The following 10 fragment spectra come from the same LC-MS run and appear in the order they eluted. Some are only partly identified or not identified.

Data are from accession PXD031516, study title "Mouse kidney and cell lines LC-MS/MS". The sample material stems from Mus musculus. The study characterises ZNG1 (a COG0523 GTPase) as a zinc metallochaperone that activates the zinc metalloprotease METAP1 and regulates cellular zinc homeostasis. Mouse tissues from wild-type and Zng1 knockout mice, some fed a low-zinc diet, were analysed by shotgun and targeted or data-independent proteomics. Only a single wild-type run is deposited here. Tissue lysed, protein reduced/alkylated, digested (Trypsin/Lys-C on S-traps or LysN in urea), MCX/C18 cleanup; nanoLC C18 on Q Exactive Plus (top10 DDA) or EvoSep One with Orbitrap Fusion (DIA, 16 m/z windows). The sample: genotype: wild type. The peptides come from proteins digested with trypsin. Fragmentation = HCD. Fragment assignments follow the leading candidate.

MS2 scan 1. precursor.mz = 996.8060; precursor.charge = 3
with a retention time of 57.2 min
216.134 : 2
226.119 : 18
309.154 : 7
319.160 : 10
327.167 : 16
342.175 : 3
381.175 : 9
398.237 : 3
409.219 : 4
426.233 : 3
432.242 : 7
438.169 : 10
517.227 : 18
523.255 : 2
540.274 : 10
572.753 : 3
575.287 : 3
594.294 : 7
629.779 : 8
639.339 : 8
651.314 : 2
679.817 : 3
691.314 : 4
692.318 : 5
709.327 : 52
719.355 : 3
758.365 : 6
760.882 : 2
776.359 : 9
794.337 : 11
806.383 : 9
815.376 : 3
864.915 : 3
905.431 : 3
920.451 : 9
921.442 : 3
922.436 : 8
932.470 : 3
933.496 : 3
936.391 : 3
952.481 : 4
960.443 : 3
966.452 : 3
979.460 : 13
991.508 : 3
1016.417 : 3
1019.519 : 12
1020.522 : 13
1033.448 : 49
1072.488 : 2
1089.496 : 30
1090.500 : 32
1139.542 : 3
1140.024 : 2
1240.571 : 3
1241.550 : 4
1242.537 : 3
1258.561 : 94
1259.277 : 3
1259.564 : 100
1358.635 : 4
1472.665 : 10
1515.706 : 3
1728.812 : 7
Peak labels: 226.12: internal PQ, 381.18: internal PPGE, 409.22: b4, 438.17: internal HGQD, 517.23: y9^2, 572.75: y10-NH3^2, 575.29: y5, 594.29: b6, 629.78: y11^2, 691.31: b7-H2O, 692.32: b7-H2O isotope, 709.33: b7, 758.37: b15^2, 776.36: y7, 806.38: b8, 815.38: b16^2, 864.92: b17^2, 936.39: y8, 960.44: b10, 1016.42: y9-NH3, 1033.45: y9, 1072.49: b11-NH3, 1089.50: b11, 1090.50: b11 isotope, 1139.54: y21^2, 1240.57: y11-H2O, 1241.55: y11-NH3, 1258.56: y11, 1259.56: y11 isotope, 1515.71: b15, 1728.81: b17
Match: ATVHGQDPPGEPTQ(deam)VNVPQPC(cam)NSSNQAR at M+2
Confidence in the match: 0.45
Other possibilities: ATVHGQDPPGEPTQVN(deam)VPQPC(cam)NSSNQAR at M+2 - 0.45

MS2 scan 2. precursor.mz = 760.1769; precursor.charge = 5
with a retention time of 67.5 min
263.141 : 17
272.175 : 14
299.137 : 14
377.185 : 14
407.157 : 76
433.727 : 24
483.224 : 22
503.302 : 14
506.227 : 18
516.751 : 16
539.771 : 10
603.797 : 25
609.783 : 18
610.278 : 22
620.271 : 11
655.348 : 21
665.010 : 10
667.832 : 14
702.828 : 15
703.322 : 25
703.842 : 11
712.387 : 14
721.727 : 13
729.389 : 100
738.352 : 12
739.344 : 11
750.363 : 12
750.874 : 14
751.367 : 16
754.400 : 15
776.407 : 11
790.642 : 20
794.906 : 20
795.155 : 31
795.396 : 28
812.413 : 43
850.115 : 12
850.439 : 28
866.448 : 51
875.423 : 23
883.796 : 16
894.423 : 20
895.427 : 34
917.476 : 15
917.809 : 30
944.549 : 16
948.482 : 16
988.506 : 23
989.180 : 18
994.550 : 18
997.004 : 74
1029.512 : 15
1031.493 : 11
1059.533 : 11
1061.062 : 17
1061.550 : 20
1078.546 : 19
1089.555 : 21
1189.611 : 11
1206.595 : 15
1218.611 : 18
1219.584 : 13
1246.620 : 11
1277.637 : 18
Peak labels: 263.14: internal YV, 299.14: internal PNS, 377.19: internal YVN, 407.16: b3, 433.73: y7^2, 503.30: y4, 506.23: b4, 620.27: b5, 655.35: y11^2, 665.01: y17^3, 729.39: y6, 776.41: y13^2, 812.41: y21^3, 850.12: y22^3, 866.45: y7, 883.80: y23^3, 917.48: y24^3, 917.81: y24^3 isotope, 948.48: y16^2, 988.51: y17-NH3^2, 989.18: y26^3, 994.55: y8, 997.00: y17^2, 1059.53: y28^3, 1061.06: y18^2, 1189.61: y20^2
Match: DQYVNPNSQTTLGQEKPSEQEISEVKHPETINR at M+1
Confidence in the match: 0.95

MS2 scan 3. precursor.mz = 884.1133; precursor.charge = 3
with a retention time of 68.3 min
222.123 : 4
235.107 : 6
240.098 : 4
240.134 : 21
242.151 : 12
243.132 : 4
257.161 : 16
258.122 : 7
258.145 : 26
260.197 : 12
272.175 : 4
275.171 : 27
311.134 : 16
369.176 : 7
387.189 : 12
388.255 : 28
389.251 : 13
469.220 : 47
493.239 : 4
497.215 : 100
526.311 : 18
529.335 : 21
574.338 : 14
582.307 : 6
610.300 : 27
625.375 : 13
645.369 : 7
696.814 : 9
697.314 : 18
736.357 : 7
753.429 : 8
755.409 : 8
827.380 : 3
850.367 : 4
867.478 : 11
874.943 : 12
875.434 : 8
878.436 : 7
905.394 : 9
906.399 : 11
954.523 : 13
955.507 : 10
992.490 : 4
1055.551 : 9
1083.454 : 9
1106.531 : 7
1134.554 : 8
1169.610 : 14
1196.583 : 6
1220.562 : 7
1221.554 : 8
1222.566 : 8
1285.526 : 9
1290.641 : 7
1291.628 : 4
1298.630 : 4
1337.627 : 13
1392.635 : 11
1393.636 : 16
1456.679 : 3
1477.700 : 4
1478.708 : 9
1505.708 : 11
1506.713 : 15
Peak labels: 240.13: b2-H2O, 258.15: b2, 369.18: b3-H2O, 387.19: b3, 389.25: y3, 526.31: y4, 625.38: y5, 753.43: y6, 867.48: y7, 954.52: y8, 1055.55: y9, 1169.61: y10, 1298.63: y11
Match: EKELESIKETYENTSNQVHTLR at M+2
Confidence in the match: 0.98

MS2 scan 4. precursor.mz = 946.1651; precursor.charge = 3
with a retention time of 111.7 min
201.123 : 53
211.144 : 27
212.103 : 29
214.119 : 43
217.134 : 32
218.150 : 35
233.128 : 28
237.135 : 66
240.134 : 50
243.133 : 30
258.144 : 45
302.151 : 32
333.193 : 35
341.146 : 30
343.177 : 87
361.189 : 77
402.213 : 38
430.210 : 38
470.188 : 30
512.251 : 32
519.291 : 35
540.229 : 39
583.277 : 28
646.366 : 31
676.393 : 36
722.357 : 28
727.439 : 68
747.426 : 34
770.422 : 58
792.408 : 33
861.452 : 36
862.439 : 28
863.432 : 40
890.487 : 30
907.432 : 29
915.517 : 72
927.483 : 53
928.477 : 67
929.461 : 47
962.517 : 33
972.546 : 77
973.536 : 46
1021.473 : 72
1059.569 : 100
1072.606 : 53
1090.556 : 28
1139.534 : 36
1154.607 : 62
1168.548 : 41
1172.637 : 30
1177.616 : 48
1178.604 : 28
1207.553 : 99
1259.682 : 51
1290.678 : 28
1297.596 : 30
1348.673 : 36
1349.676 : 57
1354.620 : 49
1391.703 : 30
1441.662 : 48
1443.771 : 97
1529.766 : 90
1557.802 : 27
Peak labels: 240.13: internal PAA, 258.14: y2-H2O, 302.15: b3, 402.21: a5, 430.21: b5, 646.37: internal PAHLLN, 676.39: y6, 747.43: y7, 915.52: y9, 972.55: y10, 1059.57: y11, 1172.64: y12, 1259.68: y13, 1391.70: b15, 1443.77: y15, 1557.80: y16
Match: GPFGATGGTPAHLLNPSSLSGPAASSLLEK at M+2
Confidence in the match: 0.90

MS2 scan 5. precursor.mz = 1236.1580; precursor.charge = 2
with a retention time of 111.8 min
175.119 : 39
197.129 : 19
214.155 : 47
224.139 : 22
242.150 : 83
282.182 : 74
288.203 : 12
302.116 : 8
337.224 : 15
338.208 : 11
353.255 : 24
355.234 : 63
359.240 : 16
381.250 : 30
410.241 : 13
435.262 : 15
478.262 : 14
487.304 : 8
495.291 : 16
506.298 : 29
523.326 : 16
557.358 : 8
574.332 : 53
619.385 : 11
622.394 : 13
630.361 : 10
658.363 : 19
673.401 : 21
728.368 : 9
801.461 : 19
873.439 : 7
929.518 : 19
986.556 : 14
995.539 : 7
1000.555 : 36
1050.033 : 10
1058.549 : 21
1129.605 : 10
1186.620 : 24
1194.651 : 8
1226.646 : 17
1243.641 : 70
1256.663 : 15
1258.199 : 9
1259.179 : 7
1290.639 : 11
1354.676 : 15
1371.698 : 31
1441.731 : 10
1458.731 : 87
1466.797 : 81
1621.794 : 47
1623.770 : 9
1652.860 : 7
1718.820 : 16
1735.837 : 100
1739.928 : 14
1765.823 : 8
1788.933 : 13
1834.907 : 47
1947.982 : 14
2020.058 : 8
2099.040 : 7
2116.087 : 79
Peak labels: 175.12: y1, 214.16: a2, 224.14: b2-H2O, 242.15: b2, 282.18: internal IPA, 288.20: y2, 337.22: b3-H2O, 338.21: b3-NH3, 355.23: b3, 359.24: y3, 381.25: internal PALV, 435.26: b4-NH3, 487.30: y4, 495.29: internal PALVN, 506.30: b5-NH3, 523.33: b5, 574.33: y5, 619.39: b6-NH3, 673.40: y6, 801.46: y7, 929.52: y8, 1000.56: y9, 1050.03: y20-NH3^2, 1058.55: y20^2, 1129.61: y10, 1186.62: y11, 1226.65: parent-H2O^2, 1243.64: y12, 1354.68: y13-NH3, 1371.70: y13, 1458.73: y14, 1621.79: y15, 1718.82: y16-NH3, 1735.84: y16, 1834.91: y17, 1947.98: y18, 2099.04: y20-NH3, 2116.09: y20
Match: QLIPALVNYSQGGEAQQVSQAIR at M+1
Confidence in the match: 0.99

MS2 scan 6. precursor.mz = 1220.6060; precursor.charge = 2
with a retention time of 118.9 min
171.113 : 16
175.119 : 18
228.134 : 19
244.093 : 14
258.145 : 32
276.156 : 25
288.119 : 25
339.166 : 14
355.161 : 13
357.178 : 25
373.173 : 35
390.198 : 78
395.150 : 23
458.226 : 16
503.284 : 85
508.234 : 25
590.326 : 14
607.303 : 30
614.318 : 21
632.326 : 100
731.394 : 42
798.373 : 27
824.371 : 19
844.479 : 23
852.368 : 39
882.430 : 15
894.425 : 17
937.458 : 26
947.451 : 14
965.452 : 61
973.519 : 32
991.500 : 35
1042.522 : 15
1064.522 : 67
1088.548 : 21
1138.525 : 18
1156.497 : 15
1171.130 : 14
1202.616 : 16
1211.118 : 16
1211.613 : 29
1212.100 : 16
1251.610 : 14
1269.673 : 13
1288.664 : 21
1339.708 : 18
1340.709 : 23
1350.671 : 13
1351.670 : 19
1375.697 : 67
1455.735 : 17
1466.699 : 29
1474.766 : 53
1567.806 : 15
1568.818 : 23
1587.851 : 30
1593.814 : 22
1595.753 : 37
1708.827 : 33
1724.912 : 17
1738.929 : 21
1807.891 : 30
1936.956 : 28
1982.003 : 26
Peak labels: 171.11: b2, 228.13: b3, 244.09: internal NE, 258.15: y2-H2O, 276.16: y2, 288.12: internal GET, 339.17: b4-H2O, 357.18: b4, 373.17: y3-NH3, 390.20: y3, 395.15: internal PC(cam)H, 458.23: b5, 503.28: y4, 508.23: internal PC(cam)HL, 607.30: internal PC(cam)HLV, 614.32: y5-H2O, 632.33: y5, 731.39: y6, 798.37: b15^2, 824.37: a8, 844.48: y7, 852.37: b8, 937.46: a9, 947.45: b9-H2O, 965.45: b9, 973.52: y8, 991.50: y17^2, 1064.52: b10, 1088.55: y9, 1288.66: y11, 1351.67: b13, 1375.70: y12, 1466.70: b14, 1474.77: y13, 1587.85: y14, 1595.75: b15, 1708.83: b16, 1724.91: y15, 1807.89: b17, 1982.00: y17
Match: AVGETPC(cam)HLVSSLDELVELNEK at M+1
Confidence in the match: 0.99

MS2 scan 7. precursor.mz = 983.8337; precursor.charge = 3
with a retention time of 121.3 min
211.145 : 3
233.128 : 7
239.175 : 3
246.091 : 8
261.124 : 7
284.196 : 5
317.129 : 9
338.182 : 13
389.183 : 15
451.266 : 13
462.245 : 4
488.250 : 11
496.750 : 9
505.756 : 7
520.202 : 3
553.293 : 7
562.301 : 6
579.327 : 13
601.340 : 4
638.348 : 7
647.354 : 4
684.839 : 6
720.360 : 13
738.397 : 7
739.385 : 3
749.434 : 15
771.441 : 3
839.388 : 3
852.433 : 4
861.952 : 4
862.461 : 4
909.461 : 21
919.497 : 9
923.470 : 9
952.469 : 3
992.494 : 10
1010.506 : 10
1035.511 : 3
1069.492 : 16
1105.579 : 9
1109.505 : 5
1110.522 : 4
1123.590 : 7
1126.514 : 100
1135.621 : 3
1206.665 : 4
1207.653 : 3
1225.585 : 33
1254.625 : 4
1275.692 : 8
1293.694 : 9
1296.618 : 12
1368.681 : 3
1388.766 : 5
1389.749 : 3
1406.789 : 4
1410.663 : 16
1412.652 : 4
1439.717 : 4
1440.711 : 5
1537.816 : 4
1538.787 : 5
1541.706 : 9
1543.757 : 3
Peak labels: 211.15: internal IP, 233.13: internal PY-CO, 246.09: internal MN, 261.12: internal PY, 284.20: b3, 317.13: internal MNA, 338.18: y2, 389.18: internal PYQ, 451.27: y3, 488.25: internal PYQV, 562.30: y4-NH3, 579.33: y4, 638.35: b12-H2O^2, 647.35: b12^2, 738.40: internal PYQVIH, 749.43: y6, 771.44: b7, 861.95: b16^2, 862.46: b16^2 isotope, 909.46: y7, 1069.49: y8, 1126.51: y9, 1135.62: b10, 1206.67: b11, 1225.59: y10, 1275.69: b12-H2O, 1293.69: b12, 1296.62: y11, 1388.77: b13-H2O, 1389.75: b13-NH3, 1406.79: b13, 1410.66: y12, 1537.82: b14, 1541.71: y13
Match: LGIPYQVIHNASIMNAVGC(cam)C(cam)GLQLYR at M+2
Confidence in the match: 0.99

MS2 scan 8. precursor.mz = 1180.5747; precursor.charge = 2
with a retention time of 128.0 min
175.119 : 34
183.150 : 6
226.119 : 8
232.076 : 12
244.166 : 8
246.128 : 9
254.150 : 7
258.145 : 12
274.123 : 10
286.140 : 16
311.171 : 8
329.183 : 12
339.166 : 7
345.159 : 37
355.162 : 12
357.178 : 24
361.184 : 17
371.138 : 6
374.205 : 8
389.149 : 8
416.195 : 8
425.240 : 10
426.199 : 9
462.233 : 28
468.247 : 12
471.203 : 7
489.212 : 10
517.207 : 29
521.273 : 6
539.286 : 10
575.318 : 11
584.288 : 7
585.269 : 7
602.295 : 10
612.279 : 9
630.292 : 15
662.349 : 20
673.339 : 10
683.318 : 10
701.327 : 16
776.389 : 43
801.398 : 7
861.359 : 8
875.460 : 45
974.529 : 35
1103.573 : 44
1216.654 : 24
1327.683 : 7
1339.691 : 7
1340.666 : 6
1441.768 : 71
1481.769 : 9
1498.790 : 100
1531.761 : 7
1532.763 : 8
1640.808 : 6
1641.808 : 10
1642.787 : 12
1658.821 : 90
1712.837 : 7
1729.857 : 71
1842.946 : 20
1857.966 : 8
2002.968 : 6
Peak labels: 175.12: y1, 226.12: internal PQ, 232.08: internal AC(cam), 246.13: internal C(cam)L-CO, 258.15: a3, 274.12: internal C(cam)L, 286.14: b3, 329.18: a4, 339.17: b4-H2O, 345.16: internal LAC(cam), 357.18: b4, 361.18: y3, 416.20: internal AC(cam)LA, 462.23: y4, 468.25: internal PQLE, 489.21: a5, 517.21: b5, 575.32: y5, 602.30: a6, 612.28: b6-H2O, 630.29: b6, 662.35: y6, 673.34: a7, 683.32: b7-H2O, 701.33: b7, 776.39: y7, 861.36: b8, 875.46: y8, 974.53: y9, 1103.57: y10, 1216.65: y11, 1327.68: y12-NH3, 1441.77: y13, 1481.77: y14-NH3, 1498.79: y14, 1640.81: y15-H2O, 1641.81: y15-NH3, 1658.82: y15, 1712.84: y16-NH3, 1729.86: y16, 1842.95: y17, 2002.97: y18
Match: N(deam)GLAC(cam)LAC(cam)GPQLEVVNSLTGER at M+1
Confidence in the match: 0.90

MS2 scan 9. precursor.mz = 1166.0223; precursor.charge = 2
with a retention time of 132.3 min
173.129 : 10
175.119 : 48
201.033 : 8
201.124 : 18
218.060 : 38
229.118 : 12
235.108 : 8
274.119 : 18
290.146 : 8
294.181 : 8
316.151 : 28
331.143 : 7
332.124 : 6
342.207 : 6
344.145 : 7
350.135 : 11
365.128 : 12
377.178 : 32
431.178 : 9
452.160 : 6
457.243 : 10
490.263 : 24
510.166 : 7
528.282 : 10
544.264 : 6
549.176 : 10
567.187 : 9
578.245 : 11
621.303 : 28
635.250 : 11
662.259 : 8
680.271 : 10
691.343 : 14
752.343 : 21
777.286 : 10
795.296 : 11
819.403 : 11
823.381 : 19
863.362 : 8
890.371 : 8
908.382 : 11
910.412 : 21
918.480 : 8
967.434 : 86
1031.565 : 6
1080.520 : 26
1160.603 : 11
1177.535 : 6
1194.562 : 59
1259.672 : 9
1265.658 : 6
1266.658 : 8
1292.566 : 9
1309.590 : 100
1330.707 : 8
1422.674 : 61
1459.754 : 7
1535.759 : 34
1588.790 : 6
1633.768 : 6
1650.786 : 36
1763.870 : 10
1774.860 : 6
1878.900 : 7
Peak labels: 173.13: internal LS-CO, 175.12: y1, 201.12: internal LS, 218.06: b2, 229.12: internal DL, 235.11: internal FS, 290.15: y2, 316.15: internal SDL, 332.12: internal FSD-H2O, 344.15: internal DLD, 350.14: internal FSD, 365.13: b3, 377.18: y3, 431.18: internal SDLD, 452.16: b4, 490.26: y4, 510.17: internal C(cam)FSD, 549.18: b5-H2O, 567.19: b5, 621.30: y5, 662.26: b6-H2O, 680.27: b6, 752.34: y6, 777.29: b7-H2O, 795.30: b7, 823.38: y7, 890.37: b8-H2O, 908.38: b8, 910.41: y8, 967.43: y9, 1080.52: y10, 1177.54: y11-NH3, 1194.56: y11, 1292.57: y12-NH3, 1309.59: y12, 1422.67: y13, 1535.76: y14, 1633.77: y15-NH3, 1650.79: y15, 1763.87: y16, 1878.90: y17
Match: GC(cam)FSDLDLIDNLGSAMMLSDR at M+1
Confidence in the match: 0.90

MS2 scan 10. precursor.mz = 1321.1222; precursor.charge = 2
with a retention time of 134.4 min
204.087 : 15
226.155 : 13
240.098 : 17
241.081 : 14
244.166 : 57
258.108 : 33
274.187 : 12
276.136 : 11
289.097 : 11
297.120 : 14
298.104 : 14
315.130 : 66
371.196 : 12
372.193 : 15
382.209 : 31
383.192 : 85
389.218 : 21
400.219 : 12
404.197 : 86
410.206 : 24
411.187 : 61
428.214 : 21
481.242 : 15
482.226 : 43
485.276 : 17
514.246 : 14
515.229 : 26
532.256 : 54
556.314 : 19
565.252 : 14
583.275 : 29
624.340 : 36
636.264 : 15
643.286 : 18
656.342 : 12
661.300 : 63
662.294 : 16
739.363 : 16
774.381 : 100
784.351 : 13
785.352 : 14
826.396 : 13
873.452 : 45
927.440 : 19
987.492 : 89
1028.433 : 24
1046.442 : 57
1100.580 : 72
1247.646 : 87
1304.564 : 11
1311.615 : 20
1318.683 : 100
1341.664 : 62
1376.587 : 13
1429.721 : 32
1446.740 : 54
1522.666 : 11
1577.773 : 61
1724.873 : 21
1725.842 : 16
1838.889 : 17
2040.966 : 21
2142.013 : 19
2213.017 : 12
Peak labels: 226.16: y2-H2O, 240.10: b2-H2O, 241.08: b2-NH3, 244.17: y2, 258.11: b2, 289.10: internal QC(cam), 297.12: b3-H2O, 298.10: b3-NH3, 315.13: b3, 371.20: internal LEQ, 400.22: a4, 404.20: y3, 410.21: b4-H2O, 411.19: b4-NH3, 428.21: b4, 481.24: b5-H2O, 482.23: b5-NH3, 514.25: y4-H2O, 515.23: y4-NH3, 532.26: y4, 583.28: b6-NH3, 643.29: y5-H2O, 661.30: y5, 774.38: y6, 784.35: b8-H2O, 785.35: b8-H2O isotope, 873.45: y7, 987.49: y8, 1046.44: b10-NH3, 1100.58: y9, 1247.65: y10, 1304.56: b12-H2O, 1311.62: parent-H2O^2, 1318.68: y11, 1376.59: b13-NH3, 1429.72: y12-NH3, 1446.74: y12, 1522.67: b14-H2O, 1577.77: y13, 1838.89: y15, 2040.97: y17, 2142.01: y18, 2213.02: y19
Match: QEGIATSDNFMQAFLNVLEQC(cam)PK at M+1
Confidence in the match: 0.99